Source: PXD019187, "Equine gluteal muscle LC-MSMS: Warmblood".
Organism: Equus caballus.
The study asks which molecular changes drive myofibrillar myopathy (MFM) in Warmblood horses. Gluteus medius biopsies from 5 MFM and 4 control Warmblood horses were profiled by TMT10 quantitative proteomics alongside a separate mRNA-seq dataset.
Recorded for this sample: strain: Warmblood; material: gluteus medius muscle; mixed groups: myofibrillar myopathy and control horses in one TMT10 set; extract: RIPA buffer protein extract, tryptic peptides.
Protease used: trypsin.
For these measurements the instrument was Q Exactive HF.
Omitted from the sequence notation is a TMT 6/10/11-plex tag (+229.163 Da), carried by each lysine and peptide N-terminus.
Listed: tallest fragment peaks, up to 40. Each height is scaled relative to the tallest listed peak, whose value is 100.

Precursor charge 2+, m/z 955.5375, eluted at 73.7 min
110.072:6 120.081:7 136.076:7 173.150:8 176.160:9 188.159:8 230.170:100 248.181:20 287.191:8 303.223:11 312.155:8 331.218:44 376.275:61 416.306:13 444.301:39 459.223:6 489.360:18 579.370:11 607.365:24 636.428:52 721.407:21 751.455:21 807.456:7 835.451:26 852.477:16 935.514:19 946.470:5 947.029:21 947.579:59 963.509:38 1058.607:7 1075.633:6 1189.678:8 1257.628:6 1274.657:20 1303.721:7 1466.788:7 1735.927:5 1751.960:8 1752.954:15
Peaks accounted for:
  376.275 y1
  489.360 y2
  636.428 y3
  751.455 y4
  947.579 y6
  1075.633 y7
  1189.678 y8
  1303.721 y9
  1466.788 y10
  331.218 b1
  444.301 b2
  607.365 b3
  721.407 b4
  835.451 b5
  963.509 b6
  1274.657 b9
  1058.607 y7-NH3
  1257.628 b9-NH3
  303.223 a1
  416.306 a2
  579.370 a3
  807.456 a5
  935.514 a6
  947.029 parent-NH3²⁺
  312.155 int(PVD)
  459.223 int(PVDF)
  120.081 imm F
  136.076 imm Y
  230.170 intact tag
Top hit: TLYNNQPVDFLK, very strong
Modified residues: only the fixed ones
Elemental formula: C83[13C]8H142N18[15N]2O24
Share of listed intensity explained: 86%
Bond coverage: 10 of 11
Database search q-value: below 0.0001
Precursor neutral mass: 1909.060 Da
Order taken from the database: P7-V8